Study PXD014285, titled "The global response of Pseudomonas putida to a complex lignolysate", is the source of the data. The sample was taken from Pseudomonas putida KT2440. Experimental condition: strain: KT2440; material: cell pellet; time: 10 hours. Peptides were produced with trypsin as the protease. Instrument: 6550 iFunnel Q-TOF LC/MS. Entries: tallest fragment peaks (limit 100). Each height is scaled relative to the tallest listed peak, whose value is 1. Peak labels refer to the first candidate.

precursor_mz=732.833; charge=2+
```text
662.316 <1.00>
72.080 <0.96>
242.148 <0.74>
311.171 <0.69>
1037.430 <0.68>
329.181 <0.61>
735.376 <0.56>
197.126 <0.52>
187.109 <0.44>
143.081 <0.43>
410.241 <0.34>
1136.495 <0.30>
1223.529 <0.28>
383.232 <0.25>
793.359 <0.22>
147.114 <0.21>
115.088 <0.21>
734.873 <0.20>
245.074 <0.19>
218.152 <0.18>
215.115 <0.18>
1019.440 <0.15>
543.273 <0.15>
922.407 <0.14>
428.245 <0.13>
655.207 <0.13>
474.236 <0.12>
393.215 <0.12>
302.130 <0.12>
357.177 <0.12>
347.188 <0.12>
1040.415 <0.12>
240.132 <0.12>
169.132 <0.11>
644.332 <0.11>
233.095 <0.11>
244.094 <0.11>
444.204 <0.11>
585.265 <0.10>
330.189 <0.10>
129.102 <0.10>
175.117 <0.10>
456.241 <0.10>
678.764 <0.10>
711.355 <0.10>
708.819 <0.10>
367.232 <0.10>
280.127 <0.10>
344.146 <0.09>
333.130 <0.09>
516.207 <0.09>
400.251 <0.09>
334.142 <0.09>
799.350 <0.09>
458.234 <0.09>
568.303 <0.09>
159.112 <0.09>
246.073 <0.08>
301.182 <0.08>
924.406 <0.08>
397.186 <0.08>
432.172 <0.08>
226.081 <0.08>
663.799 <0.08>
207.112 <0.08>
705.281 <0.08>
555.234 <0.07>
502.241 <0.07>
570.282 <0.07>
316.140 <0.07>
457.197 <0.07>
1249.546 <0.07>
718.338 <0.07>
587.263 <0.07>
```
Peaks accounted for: 72.080 imm V, 115.088 a2, 129.102 y1-H2O, 143.081 b2, 147.114 y1, 159.112 internal VS-CO, 187.109 internal VS, 218.152 y2, 242.148 b3, 245.074 internal DE, 311.171 b4-H2O, 329.181 b4, 344.146 internal VDE, 347.188 y3, 397.186 y7 2+, 410.241 b5-H2O, 428.245 b5, 543.273 b6, 662.316 y6, 793.359 y7, 922.407 y8, 1037.430 y9, 1136.495 y10, 1223.529 y11
Proposed sequence: AAVSVDEMPSMEAK (prob. 0.99)
Modified residues: none | Calculated monoisotopic mass: 1463.6636 Da | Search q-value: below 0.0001 | Protein: Transcriptional regulator SutA RNAP-binding domain-containing protein (PP_5232, Q88CE9) | Protein positions: 51-64 | Organism: Pseudomonas putida | Residues whose order the peaks leave open: P9-M11